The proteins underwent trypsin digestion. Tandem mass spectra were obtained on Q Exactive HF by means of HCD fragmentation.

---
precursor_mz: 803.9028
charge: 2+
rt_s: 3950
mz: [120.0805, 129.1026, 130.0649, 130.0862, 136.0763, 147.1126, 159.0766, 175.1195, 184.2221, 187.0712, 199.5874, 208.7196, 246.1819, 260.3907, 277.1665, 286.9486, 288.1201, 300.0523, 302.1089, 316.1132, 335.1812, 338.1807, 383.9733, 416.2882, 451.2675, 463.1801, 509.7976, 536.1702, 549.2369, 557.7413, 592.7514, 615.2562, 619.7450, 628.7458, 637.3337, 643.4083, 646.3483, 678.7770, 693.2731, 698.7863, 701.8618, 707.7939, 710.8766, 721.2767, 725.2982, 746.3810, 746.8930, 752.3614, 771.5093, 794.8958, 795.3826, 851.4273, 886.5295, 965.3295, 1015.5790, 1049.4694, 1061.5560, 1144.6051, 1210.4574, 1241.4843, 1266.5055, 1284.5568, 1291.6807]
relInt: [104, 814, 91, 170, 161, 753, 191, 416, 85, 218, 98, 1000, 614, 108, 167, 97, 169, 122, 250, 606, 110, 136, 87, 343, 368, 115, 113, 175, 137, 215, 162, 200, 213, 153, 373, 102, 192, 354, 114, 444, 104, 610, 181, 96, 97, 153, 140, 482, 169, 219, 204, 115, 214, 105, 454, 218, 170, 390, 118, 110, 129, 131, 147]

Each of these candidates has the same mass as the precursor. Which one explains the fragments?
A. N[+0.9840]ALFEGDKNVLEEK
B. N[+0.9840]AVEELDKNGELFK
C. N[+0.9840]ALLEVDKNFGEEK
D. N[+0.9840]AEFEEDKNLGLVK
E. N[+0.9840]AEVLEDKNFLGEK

Candidate D, N[+0.9840]AEFEEDKNLGLVK. Matched b and y ions by option: 4 for A, 4 for B, 5 for C, 16 for D and 7 for E.

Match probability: 98%
Ion assignments: 147.1126 -> y1; 246.1819 -> y2; 416.2882 -> y4; 643.4083 -> y6; 771.5093 -> y7; 886.5295 -> y8; 1015.5790 -> y9; 1144.6051 -> y10; 1291.6807 -> y11; 646.3483 -> y11^2; 710.8766 -> y12^2; 746.3810 -> y13^2; 187.0712 -> b2; 316.1132 -> b3; 463.1801 -> b4; 721.2767 -> b6; 129.1026 -> y1-H2O; 130.0862 -> y1-NH3; 637.3337 -> y11-H2O^2; 701.8618 -> y12-H2O^2; 159.0766 -> a2; 288.1201 -> a3; 693.2731 -> a6; 794.8958 -> p-H2O^2; 795.3826 -> p-NH3^2; 120.0805 -> immonium F